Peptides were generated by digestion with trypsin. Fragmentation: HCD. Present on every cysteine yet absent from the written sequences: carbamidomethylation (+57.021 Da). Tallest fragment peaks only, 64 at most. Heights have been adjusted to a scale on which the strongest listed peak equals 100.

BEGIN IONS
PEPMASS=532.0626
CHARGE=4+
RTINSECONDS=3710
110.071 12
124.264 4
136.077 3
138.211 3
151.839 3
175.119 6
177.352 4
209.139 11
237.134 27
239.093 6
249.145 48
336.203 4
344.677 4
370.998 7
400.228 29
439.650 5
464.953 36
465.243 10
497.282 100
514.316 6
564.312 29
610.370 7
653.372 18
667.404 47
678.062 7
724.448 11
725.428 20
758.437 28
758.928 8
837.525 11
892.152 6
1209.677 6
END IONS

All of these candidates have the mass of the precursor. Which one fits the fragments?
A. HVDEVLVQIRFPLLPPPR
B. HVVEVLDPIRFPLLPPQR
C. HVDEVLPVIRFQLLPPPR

Answer: B
For the b and y ions, the match counts are 3 for A, 12 for B and 3 for C.

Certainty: 99%
Fragment assignments: 110.071 imm(H) | 175.119 y1 | 209.139 a2 | 237.134 b2 | 249.145 y4++ | 336.203 b3 | 400.228 y3 | 465.243 b4 | 497.282 y4 | 514.316 internal-PIRF | 564.312 b5 | 610.370 y5 | 653.372 b11++ | 667.404 y11++ | 724.448 internal-PIRFPL | 758.437 b13++